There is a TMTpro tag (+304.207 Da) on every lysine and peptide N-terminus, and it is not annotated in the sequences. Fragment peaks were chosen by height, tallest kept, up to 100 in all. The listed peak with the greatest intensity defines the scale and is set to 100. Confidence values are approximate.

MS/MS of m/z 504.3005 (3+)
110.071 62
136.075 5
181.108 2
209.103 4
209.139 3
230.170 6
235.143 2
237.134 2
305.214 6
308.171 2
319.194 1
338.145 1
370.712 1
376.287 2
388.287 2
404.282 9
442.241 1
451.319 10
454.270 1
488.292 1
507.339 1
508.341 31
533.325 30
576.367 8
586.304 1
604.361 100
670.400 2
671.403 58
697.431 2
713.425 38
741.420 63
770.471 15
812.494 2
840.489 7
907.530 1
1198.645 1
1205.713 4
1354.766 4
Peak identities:
451.319 → y(1)
508.341 → y(2)
671.403 → y(3)
770.471 → y(4)
907.530 → y(5)
454.270 → y(5)++
404.282 → b(1)
533.325 → b(2)
604.361 → b(3)
741.420 → b(4)
840.489 → b(5)
376.287 → a(1)
576.367 → a(3)
713.425 → a(4)
812.494 → a(5)
181.108 → int(AH-CO)
209.103 → int(AH)
209.139 → int(HV-CO)
237.134 → int(HV)
308.171 → int(AHV)
338.145 → int(EAH)
110.071 → Imm-H
136.075 → Imm-Y
305.214 → whole tag
What it could be:
* VEAHVYGK 99%
PTMs: only the fixed ones
Formula: C57[13C]14H113N13[15N]4O18
Mass error: -0.3 ppm
Share of listed intensity explained: 94%
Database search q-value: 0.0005
Protein match: Titin (Ttn, A2ASS6)
Organism: Mus musculus
Neutral mass: 1509.880 Da

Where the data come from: Species sampled: Mus musculus. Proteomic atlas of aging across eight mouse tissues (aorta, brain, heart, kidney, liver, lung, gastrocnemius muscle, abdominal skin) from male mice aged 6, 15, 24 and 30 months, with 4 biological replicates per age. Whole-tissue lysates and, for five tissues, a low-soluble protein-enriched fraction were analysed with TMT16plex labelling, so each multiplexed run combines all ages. Recorded for this sample: strain: C57BL/6J; genotype: wild type; mixed in run: ages 6, 15, 24 and 30 months. The digesting enzyme was trypsin. MS/MS acquired on Orbitrap Fusion Lumos.